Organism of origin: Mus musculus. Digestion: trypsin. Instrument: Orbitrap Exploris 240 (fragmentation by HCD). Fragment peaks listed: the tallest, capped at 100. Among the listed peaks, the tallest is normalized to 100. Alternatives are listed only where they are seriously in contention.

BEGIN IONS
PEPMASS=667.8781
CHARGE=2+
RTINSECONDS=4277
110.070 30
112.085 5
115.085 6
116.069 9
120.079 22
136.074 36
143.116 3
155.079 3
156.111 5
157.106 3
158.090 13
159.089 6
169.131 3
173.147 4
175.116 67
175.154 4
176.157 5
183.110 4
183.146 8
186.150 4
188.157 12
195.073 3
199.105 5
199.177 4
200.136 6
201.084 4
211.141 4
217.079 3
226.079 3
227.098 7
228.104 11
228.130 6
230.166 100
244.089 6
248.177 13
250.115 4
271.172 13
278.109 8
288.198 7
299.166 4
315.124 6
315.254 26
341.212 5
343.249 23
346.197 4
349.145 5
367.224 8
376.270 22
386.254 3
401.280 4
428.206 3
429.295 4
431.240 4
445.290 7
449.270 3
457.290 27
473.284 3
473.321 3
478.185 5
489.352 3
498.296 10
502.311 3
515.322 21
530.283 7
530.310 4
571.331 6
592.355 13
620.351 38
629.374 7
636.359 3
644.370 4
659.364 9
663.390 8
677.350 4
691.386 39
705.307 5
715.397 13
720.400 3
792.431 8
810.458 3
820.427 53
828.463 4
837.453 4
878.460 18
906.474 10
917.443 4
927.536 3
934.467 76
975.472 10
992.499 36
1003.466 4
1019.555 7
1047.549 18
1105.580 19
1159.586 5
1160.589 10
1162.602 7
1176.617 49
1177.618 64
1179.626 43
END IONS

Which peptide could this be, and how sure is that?
[TMT6plex]-LNYAENLLR 99%

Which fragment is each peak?
mz,ion
175.116,y1
288.198,y2
401.280,y3
515.322,y4
715.397,y6
878.460,y7
992.499,y8
343.249,b1
457.290,b2
620.351,b3
691.386,b4
820.427,b5
934.467,b6
1047.549,b7
157.106,y1-H2O
158.090,y1-NH3
271.172,y2-NH3
498.296,y4-NH3
975.472,y8-NH3
917.443,b6-NH3
315.254,a1
429.295,a2
592.355,a3
663.390,a4
792.431,a5
906.474,a6
1019.555,a7
659.364,precursor-NH3^2+
200.136,internal NL-CO
201.084,internal AE
226.079,internal EN-H2O
228.130,internal NL
244.089,internal EN
250.115,internal NY-CO
278.109,internal NY
315.124,internal AEN
341.212,internal NLL
349.145,internal NYA
428.206,internal AENL
478.185,internal NYAE
112.085,imm. R-NH3
136.074,imm. Y
230.166,cleaved tag

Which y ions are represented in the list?
y1, y2, y3, y4, y6, y7 and y8.